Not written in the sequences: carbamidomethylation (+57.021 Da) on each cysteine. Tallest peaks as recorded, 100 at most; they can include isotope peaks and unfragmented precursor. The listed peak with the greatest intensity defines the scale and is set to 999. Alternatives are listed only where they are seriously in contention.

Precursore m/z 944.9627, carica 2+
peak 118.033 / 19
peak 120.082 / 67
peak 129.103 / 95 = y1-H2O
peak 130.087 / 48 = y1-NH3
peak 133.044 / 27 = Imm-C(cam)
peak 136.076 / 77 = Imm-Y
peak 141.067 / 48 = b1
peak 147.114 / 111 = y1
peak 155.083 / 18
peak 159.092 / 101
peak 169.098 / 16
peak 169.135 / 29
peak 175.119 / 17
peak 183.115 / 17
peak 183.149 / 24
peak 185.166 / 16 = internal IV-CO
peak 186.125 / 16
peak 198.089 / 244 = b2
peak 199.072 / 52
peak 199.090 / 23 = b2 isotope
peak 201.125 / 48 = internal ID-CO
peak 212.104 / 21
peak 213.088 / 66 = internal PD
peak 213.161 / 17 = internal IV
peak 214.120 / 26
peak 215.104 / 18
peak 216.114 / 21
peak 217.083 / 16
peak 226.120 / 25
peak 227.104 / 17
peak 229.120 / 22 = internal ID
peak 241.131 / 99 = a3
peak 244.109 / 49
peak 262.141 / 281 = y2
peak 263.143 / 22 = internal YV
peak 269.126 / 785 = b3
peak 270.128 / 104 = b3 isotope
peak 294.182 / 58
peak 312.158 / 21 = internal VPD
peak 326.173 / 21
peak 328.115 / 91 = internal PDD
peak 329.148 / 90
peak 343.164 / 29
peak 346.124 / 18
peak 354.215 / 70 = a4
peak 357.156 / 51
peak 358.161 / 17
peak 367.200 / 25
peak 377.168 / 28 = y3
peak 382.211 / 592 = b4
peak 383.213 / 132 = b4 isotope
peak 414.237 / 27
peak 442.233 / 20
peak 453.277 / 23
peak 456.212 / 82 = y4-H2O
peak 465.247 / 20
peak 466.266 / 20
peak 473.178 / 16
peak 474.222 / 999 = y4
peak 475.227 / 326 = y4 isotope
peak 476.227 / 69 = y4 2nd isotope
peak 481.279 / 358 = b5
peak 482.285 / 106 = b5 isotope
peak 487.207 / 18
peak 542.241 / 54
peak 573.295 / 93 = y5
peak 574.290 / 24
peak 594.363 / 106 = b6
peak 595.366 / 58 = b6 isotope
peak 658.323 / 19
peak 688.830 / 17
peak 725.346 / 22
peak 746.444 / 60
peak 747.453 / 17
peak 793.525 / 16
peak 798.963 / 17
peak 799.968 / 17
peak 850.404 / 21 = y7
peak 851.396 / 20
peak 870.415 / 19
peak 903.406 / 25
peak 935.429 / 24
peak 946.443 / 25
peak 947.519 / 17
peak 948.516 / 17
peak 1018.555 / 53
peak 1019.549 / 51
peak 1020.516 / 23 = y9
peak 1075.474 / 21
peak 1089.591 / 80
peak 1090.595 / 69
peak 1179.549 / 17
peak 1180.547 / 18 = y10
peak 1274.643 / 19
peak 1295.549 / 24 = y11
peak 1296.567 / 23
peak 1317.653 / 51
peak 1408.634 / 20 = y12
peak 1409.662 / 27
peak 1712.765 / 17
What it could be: {"(+43.01)-PGAIVIDCGINYVPDDK": "99%"}
Formula: C82H129N21O28S
Monoisotopic mass: 1887.9037 Da
Matched intensity: 74%
Backbone bonds with an ion: 14 of 16
Protein match: C-1-tetrahydrofolate synthase, cytoplasmic (MTHFD1, P11586)
Position in protein: 229-245
Species: Homo sapiens
Order taken from the database: G9-I10, N11-Y12

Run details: Sample: Homo sapiens. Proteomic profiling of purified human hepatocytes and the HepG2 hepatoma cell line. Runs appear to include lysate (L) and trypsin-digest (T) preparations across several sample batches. Sample conditions: method: Q Exactive, LC-MS/MS. Proteins were subjected to digestion with trypsin. Acquired with HCD fragmentation.